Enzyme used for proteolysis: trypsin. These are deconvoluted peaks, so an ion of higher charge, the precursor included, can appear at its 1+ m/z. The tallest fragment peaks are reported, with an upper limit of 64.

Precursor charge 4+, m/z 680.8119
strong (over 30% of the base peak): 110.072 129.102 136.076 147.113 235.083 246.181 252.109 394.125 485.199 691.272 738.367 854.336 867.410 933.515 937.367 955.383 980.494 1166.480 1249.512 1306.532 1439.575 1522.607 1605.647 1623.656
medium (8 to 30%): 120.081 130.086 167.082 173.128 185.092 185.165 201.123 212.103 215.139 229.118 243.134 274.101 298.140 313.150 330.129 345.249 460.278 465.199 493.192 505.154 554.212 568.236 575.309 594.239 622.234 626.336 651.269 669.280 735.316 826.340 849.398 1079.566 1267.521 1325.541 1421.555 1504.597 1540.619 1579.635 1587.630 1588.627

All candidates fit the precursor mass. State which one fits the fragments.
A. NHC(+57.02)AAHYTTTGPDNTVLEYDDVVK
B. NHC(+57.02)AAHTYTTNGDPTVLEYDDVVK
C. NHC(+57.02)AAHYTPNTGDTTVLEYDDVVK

Answer: C

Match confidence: 99%
Peak annotations: 110.072 immonium H, 129.102 y1-H2O, 130.086 y1-NH3, 136.076 immonium Y, 147.113 y1, 173.128 y3^2+, 201.123 int. TV, 212.103 int. PN, 215.139 int. LE-CO, 235.083 b2-NH3, 243.134 int. LE, 246.181 y2, 252.109 b2, 274.101 int. TGD, 313.150 int. TPN, 330.129 int. DDV, 345.249 y3, 394.125 int. YDD, 460.278 y4, 485.199 int. PNTGD, 493.192 int. YDDV, 554.212 b5, 575.309 y5, 691.272 b6, 738.367 y6, 826.340 a7, 849.398 y7-H2O, 854.336 b7, 867.410 y7, 937.367 b8-H2O, 955.383 b8, 980.494 y8, 1079.566 y9, 1166.480 b10, 1249.512 b11-H2O, 1267.521 b11, 1306.532 b12-H2O, 1421.555 b13-H2O, 1439.575 b13, 1522.607 b14-H2O, 1540.619 b14, 1623.656 b15-H2O